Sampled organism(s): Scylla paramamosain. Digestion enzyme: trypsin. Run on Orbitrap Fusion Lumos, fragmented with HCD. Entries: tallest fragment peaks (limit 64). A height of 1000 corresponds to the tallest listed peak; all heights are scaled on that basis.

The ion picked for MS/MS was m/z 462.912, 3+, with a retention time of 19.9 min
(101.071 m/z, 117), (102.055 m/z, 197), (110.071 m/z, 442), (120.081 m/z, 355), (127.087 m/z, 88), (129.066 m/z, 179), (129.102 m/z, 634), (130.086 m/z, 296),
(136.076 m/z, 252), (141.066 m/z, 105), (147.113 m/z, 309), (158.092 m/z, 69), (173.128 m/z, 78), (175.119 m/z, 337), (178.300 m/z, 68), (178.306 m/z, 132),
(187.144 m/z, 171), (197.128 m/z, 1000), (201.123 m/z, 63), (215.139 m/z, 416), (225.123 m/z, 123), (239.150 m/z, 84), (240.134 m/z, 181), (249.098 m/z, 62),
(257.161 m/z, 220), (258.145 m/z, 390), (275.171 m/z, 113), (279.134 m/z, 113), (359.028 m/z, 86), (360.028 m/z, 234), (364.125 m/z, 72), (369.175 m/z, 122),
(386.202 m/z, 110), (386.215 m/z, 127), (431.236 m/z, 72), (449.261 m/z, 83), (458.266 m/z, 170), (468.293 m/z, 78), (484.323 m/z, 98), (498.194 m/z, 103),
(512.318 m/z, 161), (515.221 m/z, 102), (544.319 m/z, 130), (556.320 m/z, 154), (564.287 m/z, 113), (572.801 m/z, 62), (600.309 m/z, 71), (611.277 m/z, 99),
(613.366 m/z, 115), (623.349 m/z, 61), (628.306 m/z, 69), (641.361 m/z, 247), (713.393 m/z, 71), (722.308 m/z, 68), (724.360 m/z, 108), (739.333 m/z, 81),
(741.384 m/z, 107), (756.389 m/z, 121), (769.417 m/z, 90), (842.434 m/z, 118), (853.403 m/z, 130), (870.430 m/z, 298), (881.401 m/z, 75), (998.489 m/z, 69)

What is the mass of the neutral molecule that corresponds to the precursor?
Neutral mass = 3 × (m/z − 1.00728) = 1385.714 Da.

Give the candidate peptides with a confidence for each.
ELNDERLLEQK
Confidence in the match: high

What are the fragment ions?
129.102: y1-H2O
215.139: a2
258.145: y2-NH3
147.113: y1
870.430: b7
130.086: y1-NH3
257.161: y2-H2O
102.055: a1
458.266: y7++
512.318: internal ERLL
853.403: b7-NH3
225.123: b2-H2O
842.434: a7
101.071: Q immonium
564.287: y9-NH3++
275.171: y2
386.202: y3-H2O
515.221: internal NDER
449.261: y7-H2O++
739.333: b6-H2O
572.801: y9++

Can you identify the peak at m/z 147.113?
m/z: 147.113 | Ion: y1 | Description: the last residue (K), charge 1+

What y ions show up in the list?
y1, y2, y7 and y9.

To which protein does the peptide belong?
Tyrosinase copper-binding domain-containing protein (O3P69_015331, A0AAW0T4M2), residues 111 to 121 (not unique: other genes encoding it, 4).

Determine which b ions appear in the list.
b7.